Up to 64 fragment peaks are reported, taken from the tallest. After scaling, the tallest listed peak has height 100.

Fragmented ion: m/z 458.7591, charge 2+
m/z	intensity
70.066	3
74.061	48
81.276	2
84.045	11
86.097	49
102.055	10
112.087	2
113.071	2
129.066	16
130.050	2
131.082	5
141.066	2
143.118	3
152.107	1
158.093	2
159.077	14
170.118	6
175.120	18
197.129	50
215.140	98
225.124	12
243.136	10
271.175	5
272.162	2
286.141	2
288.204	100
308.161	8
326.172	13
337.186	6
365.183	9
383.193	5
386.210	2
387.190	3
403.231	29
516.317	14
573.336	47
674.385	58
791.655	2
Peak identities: 175.120 [y1]; 288.204 [y2]; 403.231 [y3]; 516.317 [y4]; 573.336 [y5]; 674.385 [y6]; 243.136 [b2]; 158.093 [y1-NH3]; 271.175 [y2-NH3]; 225.124 [b2-H2O]; 326.172 [b3-H2O]; 383.193 [b4-H2O]; 102.055 [a1]; 215.140 [a2]; 131.082 [internal TG-CO]; 141.066 [internal TG-H2O]; 159.077 [internal TG]; 272.162 [internal ITG]; 286.141 [internal GLD]; 387.190 [internal TGLD]; 74.061 [immonium T]; 84.045 [immonium E-H2O]; 86.097 [immonium L/I]; 112.087 [immonium R-NH3]
Sequence: EITGLDLR 99%
PTMs: none | Theoretical neutral mass: 915.5025 Da | Bond coverage: 6 of 7 | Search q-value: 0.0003

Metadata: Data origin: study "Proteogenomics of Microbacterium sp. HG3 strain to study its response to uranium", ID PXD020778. The sample was taken from Microbacterium sp. Sample conditions: strain: HG3. Enzymatic digestion was performed using trypsin. Measured on Q Exactive HF.